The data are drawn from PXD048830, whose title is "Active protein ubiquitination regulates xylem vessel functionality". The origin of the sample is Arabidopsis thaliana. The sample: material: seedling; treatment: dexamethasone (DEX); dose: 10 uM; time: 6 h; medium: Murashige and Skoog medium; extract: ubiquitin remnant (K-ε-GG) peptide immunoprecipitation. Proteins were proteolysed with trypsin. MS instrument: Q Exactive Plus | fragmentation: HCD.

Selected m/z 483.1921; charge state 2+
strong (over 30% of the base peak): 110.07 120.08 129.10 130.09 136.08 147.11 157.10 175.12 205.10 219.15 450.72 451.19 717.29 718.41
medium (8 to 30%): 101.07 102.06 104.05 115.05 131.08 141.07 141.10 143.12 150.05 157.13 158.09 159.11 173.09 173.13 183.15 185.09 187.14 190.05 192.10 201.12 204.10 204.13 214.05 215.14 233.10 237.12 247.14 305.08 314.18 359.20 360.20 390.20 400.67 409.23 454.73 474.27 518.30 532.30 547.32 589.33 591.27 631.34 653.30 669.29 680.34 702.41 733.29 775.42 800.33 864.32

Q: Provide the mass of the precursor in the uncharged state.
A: 964.370 Da, found by subtracting 1.00728 from the m/z and multiplying the difference by 2.

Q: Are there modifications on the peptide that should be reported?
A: Yes: oxidation on M4 and oxidation on M5.

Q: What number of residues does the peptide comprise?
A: Residue count: 7.

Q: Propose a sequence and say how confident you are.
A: TMEM(+15.99)M(+15.99)YK (highly likely)

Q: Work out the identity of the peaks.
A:
ion	m/z
E immonium	102.06
M immonium	104.05
y1-H2O	129.10
y1-NH3	130.09
Y immonium	136.08
y1	147.11
a2	205.10
b2	233.10
precursor-CH4SO(2+)	451.19
y5-CH4SO	669.29
y5	733.29
y6-CH4SO	800.33
y6	864.32

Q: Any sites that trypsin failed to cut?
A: None.

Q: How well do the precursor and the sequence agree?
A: The calculated m/z equals 483.1925; accordingly, the error equals -0.8 ppm.

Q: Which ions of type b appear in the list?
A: b2.

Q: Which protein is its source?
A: Phospholipase D alpha 1 (PLDALPHA1, Q38882), residues 594 to 600 (other genes whose proteins hold it: 5).